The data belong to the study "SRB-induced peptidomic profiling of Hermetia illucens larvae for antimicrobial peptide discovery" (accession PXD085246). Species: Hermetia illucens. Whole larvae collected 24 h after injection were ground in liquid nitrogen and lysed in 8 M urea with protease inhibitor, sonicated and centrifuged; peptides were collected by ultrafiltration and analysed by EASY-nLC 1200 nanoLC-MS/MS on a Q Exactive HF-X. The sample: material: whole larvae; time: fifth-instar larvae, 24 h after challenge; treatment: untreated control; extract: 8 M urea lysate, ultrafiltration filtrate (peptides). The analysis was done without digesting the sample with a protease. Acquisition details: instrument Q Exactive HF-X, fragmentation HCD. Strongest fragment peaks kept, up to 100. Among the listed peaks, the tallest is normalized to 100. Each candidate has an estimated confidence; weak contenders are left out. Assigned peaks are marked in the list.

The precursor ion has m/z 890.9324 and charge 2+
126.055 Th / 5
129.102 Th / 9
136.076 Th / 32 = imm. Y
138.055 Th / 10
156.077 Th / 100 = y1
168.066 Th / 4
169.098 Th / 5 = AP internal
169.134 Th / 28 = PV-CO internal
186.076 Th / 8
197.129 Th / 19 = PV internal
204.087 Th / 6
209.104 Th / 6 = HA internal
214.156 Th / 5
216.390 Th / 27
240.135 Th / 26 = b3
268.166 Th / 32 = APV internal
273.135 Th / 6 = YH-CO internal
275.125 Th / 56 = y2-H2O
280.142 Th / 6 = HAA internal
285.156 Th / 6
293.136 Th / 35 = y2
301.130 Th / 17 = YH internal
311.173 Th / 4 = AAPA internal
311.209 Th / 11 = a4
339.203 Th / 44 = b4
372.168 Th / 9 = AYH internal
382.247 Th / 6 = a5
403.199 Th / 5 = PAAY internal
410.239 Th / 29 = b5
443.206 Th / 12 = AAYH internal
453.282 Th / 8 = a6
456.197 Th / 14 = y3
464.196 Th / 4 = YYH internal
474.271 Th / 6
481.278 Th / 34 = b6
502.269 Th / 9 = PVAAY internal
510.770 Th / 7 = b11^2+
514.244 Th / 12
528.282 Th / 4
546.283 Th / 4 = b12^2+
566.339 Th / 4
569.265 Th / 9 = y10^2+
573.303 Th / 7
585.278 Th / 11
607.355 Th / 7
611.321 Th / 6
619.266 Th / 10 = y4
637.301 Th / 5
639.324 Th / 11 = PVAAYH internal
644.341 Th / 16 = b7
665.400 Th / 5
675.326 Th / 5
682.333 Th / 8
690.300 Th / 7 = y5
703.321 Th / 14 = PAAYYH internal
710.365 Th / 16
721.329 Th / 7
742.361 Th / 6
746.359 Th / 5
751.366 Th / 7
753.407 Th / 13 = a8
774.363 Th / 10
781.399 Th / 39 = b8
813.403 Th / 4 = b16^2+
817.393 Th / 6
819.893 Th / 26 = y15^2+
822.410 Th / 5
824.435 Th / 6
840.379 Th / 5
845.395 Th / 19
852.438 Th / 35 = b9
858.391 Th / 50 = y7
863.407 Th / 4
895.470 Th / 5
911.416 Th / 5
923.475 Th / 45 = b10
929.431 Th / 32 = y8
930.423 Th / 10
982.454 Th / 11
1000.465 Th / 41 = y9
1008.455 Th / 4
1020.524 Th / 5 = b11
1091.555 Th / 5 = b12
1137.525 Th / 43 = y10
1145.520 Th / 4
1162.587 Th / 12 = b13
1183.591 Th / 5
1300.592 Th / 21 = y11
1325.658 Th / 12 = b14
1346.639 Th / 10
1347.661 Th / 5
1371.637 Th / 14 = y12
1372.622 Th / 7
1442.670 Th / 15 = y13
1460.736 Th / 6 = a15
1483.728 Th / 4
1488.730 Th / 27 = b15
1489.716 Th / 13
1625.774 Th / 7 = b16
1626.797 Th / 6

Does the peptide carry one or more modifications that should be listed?
None to report.

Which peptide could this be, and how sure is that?
AAPVAAYHAAPAAYYHH (confident, 99%)